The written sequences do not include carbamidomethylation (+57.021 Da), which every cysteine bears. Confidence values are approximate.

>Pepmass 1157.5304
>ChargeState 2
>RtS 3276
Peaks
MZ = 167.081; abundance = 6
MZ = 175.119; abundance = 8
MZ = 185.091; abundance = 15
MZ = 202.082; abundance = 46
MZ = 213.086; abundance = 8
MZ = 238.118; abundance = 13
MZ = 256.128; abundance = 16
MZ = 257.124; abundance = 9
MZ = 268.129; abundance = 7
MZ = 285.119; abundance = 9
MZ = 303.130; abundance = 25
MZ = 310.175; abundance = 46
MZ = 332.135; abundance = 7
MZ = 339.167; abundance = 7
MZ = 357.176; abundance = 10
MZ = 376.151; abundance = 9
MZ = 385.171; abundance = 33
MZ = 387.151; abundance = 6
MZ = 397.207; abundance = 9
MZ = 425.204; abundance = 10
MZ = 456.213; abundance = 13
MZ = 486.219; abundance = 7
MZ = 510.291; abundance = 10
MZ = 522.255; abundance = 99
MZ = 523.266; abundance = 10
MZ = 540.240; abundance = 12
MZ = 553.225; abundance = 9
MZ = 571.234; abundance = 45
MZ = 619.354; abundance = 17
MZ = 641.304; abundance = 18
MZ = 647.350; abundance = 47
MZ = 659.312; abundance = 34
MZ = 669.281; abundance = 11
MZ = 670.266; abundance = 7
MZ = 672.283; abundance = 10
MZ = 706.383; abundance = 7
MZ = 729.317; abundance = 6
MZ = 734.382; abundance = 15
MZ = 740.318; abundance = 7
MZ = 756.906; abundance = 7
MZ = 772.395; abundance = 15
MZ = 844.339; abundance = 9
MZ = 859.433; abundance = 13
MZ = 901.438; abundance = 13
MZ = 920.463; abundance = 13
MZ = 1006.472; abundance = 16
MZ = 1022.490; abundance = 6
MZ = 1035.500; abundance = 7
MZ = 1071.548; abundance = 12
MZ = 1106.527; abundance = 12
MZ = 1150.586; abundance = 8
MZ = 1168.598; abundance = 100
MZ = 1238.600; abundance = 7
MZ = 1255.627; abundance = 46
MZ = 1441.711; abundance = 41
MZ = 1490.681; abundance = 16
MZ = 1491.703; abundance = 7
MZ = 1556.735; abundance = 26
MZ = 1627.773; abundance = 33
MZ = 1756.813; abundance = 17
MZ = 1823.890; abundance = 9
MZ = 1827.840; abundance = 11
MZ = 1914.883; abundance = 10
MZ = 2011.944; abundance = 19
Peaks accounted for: y10 = 1168.598, y4 = 522.255, internal PGLELH = 647.350, y2 = 310.175, y11 = 1255.627, b2 = 202.082, internal PSAEAD = 571.234, y12 = 1441.711, y5 = 659.312, y14 = 1627.773, internal PSAE = 385.171, y13 = 1556.735, b3 = 303.130, y18 = 2011.944, y5-18 = 641.304, y15 = 1756.813, y18^2 = 1006.472, internal PSA = 256.128, internal PS = 185.091, y6 = 772.395, y7 = 901.438, internal PSA-18 = 238.118, y9 = 1071.548, b6-18 = 540.240, y16 = 1827.840, b7-18 = 669.281, internal TPSA = 357.176, internal PGLEL = 510.291, y17 = 1914.883, y3 = 425.204, b3-18 = 285.119, internal PDY = 376.151, internal PGLE = 397.207, internal PD = 213.086, y10-18 = 1150.586, b8-18 = 740.318, y11-17 = 1238.600, b7-17 = 670.266, internal AEAD = 387.151, internal PS-18 = 167.081
Shortlist:
  SNTPSAEADWSPGLELHPDYK - almost certain, 99%
Elemental formula: C102H148N26O36
Calculated mass: 2313.0550 Da
Intensity explained: 80%
Protein: Deoxynucleoside triphosphate triphosphohydrolase SAMHD1 (SAMHD1, Q9Y3Z3)
Protein's organism: Homo sapiens
Residues the ladder does not order: S1-N2, G13-L14, Y20-K21

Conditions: The sample comes from Homo sapiens. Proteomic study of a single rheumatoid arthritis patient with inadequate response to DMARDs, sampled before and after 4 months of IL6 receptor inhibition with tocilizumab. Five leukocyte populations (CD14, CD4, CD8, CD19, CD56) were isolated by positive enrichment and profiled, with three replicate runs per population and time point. Conditions of this sample: clinical group: rheumatoid arthritis; material: CD4+ T cells; treatment: tocilizumab; time: 4 months; method: LC-MS/MS Q Exactive. How were the ions fragmented? By HCD.